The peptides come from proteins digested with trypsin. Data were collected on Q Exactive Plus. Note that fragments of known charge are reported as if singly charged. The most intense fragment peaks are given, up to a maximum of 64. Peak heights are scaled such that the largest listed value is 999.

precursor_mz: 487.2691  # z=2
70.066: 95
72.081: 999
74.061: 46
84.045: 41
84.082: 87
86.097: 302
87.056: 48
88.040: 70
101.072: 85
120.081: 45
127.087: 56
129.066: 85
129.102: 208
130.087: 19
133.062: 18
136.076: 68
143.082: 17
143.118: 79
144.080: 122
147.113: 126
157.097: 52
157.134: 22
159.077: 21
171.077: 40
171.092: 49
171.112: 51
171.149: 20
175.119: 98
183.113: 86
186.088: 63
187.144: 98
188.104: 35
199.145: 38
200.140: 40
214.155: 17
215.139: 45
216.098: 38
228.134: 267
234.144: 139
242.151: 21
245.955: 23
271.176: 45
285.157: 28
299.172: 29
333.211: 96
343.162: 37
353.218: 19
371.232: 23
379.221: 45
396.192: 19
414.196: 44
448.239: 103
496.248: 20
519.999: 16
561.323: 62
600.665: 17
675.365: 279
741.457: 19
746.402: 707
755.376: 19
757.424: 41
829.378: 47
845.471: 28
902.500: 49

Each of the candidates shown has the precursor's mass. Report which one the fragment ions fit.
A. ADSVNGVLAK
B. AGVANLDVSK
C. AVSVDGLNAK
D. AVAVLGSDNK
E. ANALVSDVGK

B, that is, AGVANLDVSK. Matched fragment ions of the b and y series: 2 for A, 12 for B, 3 for C, 4 for D and 3 for E.

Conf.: almost certain, 99%
Peak assignments:
147.11  y1 +K
234.14  y2 +S
333.21  y3 +V
448.24  y4 +D
561.32  y5 +L
675.37  y6 +N
746.40  y7 +A
845.47  y8 +V
902.50  y9 +G
129.07  b2 +AG
228.13  b3 +V
299.17  b4 +A
129.10  y1-H2O
130.09  y1-NH3
101.07  a2
200.14  a3
271.18  a4
143.12  internal VA-CO
157.10  internal GV
171.11  internal VA
186.09  internal AN
285.16  internal VAN
343.16  internal NLD
414.20  internal ANLD
72.08  imm(V)
84.08  imm(K-NH3)
86.10  imm(L/I)
87.06  imm(N)
88.04  imm(D)